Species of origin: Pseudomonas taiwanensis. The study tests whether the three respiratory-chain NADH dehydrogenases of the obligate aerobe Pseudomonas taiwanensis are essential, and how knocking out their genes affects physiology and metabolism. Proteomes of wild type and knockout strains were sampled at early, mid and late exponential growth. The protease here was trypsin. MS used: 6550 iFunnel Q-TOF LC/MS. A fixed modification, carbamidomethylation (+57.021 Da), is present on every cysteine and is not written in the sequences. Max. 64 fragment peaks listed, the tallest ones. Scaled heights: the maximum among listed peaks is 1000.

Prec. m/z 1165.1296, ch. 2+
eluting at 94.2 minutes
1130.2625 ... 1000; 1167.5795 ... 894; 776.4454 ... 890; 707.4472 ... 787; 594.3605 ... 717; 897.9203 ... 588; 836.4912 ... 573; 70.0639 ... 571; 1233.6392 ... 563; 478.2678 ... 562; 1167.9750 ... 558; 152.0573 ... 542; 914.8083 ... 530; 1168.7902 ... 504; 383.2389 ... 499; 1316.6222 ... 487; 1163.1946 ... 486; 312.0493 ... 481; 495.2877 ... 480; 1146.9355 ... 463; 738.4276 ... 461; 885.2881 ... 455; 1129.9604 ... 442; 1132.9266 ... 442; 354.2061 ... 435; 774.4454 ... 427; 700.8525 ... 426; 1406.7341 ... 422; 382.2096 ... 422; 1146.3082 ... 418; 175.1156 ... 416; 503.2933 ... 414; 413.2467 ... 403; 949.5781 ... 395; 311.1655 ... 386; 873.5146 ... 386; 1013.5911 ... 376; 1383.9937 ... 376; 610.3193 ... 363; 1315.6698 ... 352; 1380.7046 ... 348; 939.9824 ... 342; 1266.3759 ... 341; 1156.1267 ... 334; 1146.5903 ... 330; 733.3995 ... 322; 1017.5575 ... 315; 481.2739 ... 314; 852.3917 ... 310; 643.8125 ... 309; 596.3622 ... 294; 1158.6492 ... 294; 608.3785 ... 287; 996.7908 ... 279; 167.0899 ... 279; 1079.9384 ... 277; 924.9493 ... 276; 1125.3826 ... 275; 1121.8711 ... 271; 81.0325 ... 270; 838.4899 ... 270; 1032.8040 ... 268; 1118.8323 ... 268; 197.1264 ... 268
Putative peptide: VPNAVLLEIFTDSGVGTLITNR
Posterior probability: 98%
Other contenders: none close
Molecular formula: C104H173N27O33; Precursor error: -10.4 ppm; Matched intensity: 31%; Cleavages seen: 14 of 21; From protein: Acetylglutamate kinase (argB, A0ABR6V5Z2); Protein positions: 277-298; Neutral mass: 2328.245 Da; Order not fixed by the main ion series: V1-P2, T11-D12, S13-G14, G16-L18, I19-N21
Interpreted peaks:
70.0639,Imm-P
175.1156,y1
197.1264,b2
311.1655,b3
382.2096,b4
481.2739,b5
495.2877,int. PNAVL
503.2933,y4
594.3605,b6
608.3785,int. PNAVLL
707.4472,b7
774.4454,y7
836.4912,b8
873.5146,y8
949.5781,b9
1017.5575,y10
1156.1267,precursor-H2O 2+
1233.6392,y12
1380.7046,y13